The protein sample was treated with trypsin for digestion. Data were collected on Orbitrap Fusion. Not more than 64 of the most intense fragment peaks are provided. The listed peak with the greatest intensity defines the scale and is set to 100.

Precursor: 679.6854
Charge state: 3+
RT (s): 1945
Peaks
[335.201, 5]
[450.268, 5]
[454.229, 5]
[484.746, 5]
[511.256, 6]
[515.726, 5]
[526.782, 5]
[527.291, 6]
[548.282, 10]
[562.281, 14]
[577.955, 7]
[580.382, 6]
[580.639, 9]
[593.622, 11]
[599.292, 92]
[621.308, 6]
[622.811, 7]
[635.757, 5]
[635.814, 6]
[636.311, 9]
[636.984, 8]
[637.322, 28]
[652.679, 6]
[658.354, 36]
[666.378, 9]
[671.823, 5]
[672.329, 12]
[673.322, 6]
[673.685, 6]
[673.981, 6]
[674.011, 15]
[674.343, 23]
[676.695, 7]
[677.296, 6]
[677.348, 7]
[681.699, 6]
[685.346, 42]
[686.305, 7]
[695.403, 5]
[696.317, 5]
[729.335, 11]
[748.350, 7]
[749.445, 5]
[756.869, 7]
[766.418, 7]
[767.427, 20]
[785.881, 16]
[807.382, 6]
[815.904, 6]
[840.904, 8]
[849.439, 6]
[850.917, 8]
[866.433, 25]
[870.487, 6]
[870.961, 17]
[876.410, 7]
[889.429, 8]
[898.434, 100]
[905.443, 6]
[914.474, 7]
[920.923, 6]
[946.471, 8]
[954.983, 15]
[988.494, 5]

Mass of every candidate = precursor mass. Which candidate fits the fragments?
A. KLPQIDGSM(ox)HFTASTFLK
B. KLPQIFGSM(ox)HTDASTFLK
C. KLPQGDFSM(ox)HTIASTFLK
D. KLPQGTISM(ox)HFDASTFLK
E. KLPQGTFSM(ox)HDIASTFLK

Which one? A, KLPQIDGSM(ox)HFTASTFLK. Looking at matched b and y ions, we get 13 for A, 8 for B, 6 for C, 6 for D and 6 for E.

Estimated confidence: 99%
Interpreted peaks: 450.268 = b4-NH3+, 454.229 = internal-PQID, 484.746 = b9-H2O++, 562.281 = b10++, 580.382 = b5+, 599.292 = y16+++, 635.814 = b11++, 636.311 = b11++ M+1, 636.984 = y17+++, 658.354 = parent-CH4SO+++, 666.378 = y6+, 671.823 = y12++, 673.685 = parent-H2O+++, 674.011 = parent-NH3+++, 674.343 = parent-NH3+++ M+1, 695.403 = b6+, 729.335 = y13++, 767.427 = y7+, 785.881 = y14++, 807.382 = b15-NH3++, 815.904 = b15++, 840.904 = y15-H2O++, 866.433 = y16-CH4SO++, 889.429 = b16++, 898.434 = y16++, 946.471 = y17-NH3++, 954.983 = y17++